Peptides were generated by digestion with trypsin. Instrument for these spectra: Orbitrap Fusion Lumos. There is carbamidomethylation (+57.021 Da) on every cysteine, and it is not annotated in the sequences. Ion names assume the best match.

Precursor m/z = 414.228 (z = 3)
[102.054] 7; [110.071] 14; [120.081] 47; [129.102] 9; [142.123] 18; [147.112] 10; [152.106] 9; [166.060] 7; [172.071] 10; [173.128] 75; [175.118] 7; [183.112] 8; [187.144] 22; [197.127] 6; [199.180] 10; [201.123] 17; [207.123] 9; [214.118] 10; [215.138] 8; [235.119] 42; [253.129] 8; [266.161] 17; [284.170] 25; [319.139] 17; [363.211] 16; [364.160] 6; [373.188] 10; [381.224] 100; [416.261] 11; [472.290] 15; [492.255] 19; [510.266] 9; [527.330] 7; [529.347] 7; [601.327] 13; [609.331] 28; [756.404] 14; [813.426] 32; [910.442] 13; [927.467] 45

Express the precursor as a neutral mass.
Using (m/z − 1.00728) × 3, the mass is 1239.662 Da.

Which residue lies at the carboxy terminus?
Lysine, symbol K.

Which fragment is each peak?
Imm-E = 102.054, Imm-H = 110.071, Imm-F = 120.081, y1-H2O = 129.102, y1 = 147.112, internal NG = 172.071, internal TV-CO = 173.128, internal TV-H2O = 183.112, a2 = 187.144, b2-H2O = 197.127, internal TV = 201.123, internal PH-CO = 207.123, internal VN = 214.118, b2 = 215.138, internal PH = 235.119, y2-H2O = 266.161, y2 = 284.170, internal NGF = 319.139, y3-H2O = 363.211, internal EPH = 364.160, y3 = 381.224, y4-H2O = 492.255, y4 = 510.266, y5 = 609.331, y6 = 756.404, y7 = 813.426, y8-NH3 = 910.442, y8 = 927.467

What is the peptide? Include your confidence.
1. LTVNGFVEPHK, 0.99

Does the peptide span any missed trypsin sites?
No.

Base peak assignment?
The peak at m/z 381.224 comes from y3, that is, the last 3 residues (PHK), charge 1+.